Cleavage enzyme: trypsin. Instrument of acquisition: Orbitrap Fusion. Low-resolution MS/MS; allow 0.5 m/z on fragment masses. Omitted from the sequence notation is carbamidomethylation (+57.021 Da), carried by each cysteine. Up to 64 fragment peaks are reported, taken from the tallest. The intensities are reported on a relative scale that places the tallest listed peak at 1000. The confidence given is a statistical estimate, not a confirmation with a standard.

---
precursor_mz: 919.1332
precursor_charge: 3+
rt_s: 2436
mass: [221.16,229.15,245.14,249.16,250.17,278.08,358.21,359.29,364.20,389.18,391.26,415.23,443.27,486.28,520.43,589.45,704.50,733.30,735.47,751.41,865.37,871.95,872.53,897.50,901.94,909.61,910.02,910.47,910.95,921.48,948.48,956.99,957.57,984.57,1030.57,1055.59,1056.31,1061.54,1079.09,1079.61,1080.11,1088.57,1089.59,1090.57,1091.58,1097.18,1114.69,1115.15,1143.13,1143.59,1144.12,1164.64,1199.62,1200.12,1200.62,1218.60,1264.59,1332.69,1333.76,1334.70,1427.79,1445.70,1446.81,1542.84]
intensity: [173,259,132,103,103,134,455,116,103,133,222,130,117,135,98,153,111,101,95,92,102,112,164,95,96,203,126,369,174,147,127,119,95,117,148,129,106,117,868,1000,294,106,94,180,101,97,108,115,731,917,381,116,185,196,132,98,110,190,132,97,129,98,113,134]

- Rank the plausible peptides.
  LDEIGAPFAVTVDHQTLEDDTVTIR, 99%

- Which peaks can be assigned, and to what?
  229.15 b(2) | 358.21 b(3) | 359.29 b(3) M+1 | 389.18 y(3) | 443.27 a(4) | 589.45 y(5) | 704.50 y(6) | 733.30 b(14)^2+ | 871.95 y(15)^2+ | 921.48 y(16)^2+ | 948.48 y(8) | 956.99 y(17)^2+ | 1030.57 y(18)^2+ | 1061.54 y(9) | 1079.09 y(19)^2+ | 1114.69 b(11) or y(20)^2+ | 1143.13 y(21)^2+ | 1199.62 y(22)^2+ | 1264.59 y(23)^2+ | 1427.79 y(12) | 1542.84 y(13)

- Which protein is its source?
  glycine--tRNA ligase (Nmar_0063, A9A554), residues 435 to 459.

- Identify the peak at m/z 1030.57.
  The ion observed at m/z 1030.57 is y(18)^2+. It represents the last 18 residues (FAVTVDHQTLEDDTVTIR), charge 2+.